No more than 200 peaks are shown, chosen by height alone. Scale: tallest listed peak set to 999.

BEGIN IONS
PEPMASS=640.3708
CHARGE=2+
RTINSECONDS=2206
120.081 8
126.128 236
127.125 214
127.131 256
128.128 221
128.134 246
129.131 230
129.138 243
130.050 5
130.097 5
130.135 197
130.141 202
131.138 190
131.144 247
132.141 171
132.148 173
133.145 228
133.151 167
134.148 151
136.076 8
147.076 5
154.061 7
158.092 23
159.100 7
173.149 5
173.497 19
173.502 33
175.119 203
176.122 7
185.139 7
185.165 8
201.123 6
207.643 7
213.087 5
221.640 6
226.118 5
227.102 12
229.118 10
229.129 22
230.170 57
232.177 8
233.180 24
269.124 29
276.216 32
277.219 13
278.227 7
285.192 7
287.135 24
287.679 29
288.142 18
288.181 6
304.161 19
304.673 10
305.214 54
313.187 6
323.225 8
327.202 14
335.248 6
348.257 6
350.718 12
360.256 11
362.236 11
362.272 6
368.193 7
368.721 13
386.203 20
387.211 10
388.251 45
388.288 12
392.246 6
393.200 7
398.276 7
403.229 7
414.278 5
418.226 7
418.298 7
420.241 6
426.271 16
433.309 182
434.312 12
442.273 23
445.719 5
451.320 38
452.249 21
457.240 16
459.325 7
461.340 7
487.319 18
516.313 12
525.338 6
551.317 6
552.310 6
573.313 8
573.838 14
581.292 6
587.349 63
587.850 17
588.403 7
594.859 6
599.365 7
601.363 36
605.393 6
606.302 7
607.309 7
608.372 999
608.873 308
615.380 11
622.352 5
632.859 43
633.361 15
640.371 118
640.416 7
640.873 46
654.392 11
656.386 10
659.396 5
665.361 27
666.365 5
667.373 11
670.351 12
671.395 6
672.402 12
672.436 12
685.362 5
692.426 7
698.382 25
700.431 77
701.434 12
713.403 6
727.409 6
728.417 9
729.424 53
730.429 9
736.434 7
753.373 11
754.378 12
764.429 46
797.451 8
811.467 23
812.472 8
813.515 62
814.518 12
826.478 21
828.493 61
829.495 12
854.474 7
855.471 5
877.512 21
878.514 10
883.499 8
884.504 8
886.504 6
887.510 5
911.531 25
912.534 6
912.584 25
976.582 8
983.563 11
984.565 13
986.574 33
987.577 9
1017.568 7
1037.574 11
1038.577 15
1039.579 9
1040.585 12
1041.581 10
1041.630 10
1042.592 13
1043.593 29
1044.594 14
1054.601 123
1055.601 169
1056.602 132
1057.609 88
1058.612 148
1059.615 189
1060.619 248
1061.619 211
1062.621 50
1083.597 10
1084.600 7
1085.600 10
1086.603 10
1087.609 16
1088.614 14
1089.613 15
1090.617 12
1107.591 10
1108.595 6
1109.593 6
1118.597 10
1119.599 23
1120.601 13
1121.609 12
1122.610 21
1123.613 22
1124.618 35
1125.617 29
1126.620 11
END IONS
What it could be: {"[+304.2071]-M[+15.9949]VGGVLVER": "99%"}
Chemical formula: C49[13C]7H99N13[15N]2O16S
Precursor mass error: -1.6 ppm
Share of listed intensity explained: 65%
Cleavages seen: 8 of 8
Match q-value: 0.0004
Organism: Rattus norvegicus
Measured neutral mass: 1278.727 Da
Stretches of unproven order: none
Ion assignments: [(608.37, "precursor-CH4SO++"), (608.87, "precursor-CH4SO++ M+1"), (127.13, "tag reporter"), (131.14, "tag reporter"), (128.13, "tag reporter"), (129.14, "tag reporter"), (126.13, "tag reporter"), (129.13, "tag reporter"), (133.15, "tag reporter"), (128.13, "tag reporter"), (127.13, "tag reporter"), (175.12, "y1+"), (130.14, "tag reporter"), (130.14, "tag reporter"), (131.14, "tag reporter"), (132.15, "tag reporter"), (132.14, "tag reporter"), (133.15, "tag reporter"), (134.15, "tag reporter"), (640.37, "precursor++"), (700.43, "b5-CH4SO+"), (813.52, "b6-CH4SO+"), (828.49, "y8+"), (305.21, "tag ion"), (729.42, "y7+"), (640.87, "precursor++ M+1"), (764.43, "b5+"), (601.36, "b4-CH4SO+"), (665.36, "b4+"), (912.58, "b7-CH4SO+"), (287.14, "y2-NH3+"), (811.47, "y8-NH3+"), (158.09, "y1-NH3+"), (452.25, "b1+"), (877.51, "b6+"), (386.20, "y3-NH3+"), (304.16, "y2+"), (487.32, "b2-CH4SO+"), (1087.61, "b8-H2O+"), (1089.61, "b8-H2O+ M+2"), (1088.61, "b8-H2O+ M+1"), (1090.62, "b8-H2O+ M+3"), (672.40, "y6+"), (701.43, "b5-CH4SO+ M+1"), (814.52, "b6-CH4SO+ M+1"), (829.50, "y8+ M+1"), (516.31, "y4+"), (654.39, "y6-H2O+"), (615.38, "y5+"), (1041.63, "b8-CH4SO+"), (387.21, "y3-NH3+ M+1"), (878.51, "b6+ M+1"), (730.43, "y7+ M+1"), (976.58, "b7+"), (812.47, "y8-NH3+ M+1"), (403.23, "y3+"), (176.12, "y1+ M+1"), (736.43, "a5+"), (551.32, "b2+"), (666.37, "b4+ M+1")]

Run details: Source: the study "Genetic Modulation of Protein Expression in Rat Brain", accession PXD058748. Taxon: Rattus norvegicus. Sample conditions: material: whole brain. Digestion protease: trypsin. The instrument in this experiment was Orbitrap Fusion; ions were fragmented by HCD.